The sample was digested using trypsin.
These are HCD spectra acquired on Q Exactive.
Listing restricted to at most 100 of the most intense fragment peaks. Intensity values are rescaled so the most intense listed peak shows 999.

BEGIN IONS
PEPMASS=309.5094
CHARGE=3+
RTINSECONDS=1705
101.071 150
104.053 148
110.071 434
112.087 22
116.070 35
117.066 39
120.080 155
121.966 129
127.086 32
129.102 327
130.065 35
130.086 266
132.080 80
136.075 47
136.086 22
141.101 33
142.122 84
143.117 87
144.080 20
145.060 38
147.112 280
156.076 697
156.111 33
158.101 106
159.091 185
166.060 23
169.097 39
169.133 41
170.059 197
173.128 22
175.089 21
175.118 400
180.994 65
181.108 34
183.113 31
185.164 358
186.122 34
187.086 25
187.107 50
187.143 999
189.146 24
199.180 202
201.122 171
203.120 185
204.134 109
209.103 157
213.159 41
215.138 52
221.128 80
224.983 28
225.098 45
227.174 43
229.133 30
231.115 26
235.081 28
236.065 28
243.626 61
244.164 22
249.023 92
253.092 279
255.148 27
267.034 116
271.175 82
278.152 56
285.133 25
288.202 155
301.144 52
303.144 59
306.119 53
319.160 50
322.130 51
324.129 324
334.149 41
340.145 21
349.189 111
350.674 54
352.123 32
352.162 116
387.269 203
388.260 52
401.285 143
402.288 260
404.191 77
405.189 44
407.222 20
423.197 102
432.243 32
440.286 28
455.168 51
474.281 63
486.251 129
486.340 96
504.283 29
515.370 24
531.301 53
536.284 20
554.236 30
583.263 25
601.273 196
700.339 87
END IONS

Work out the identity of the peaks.
147.112 -> y1, 278.152 -> y2, 349.189 -> y3, 486.251 -> y4, 243.626 -> y4(2+), 601.273 -> y5, 301.144 -> y5(2+), 700.339 -> y6, 350.674 -> y6(2+), 227.174 -> b2, 129.102 -> y1-H2O, 130.086 -> y1-NH3, 583.263 -> y5-H2O, 199.180 -> a2, 324.129 -> int(DHA), 340.145 -> int(HAM), 352.162 -> int(VDH), 423.197 -> int(VDHA), 455.168 -> int(DHAM), 104.053 -> imm M, 110.071 -> imm H

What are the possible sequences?
- ILVDHAMK, 99%

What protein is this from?
Type 2C protein phosphatase (DASC09_039910, A0AAV5QQ40, Saccharomycopsis crataegensis), residues 399 to 406.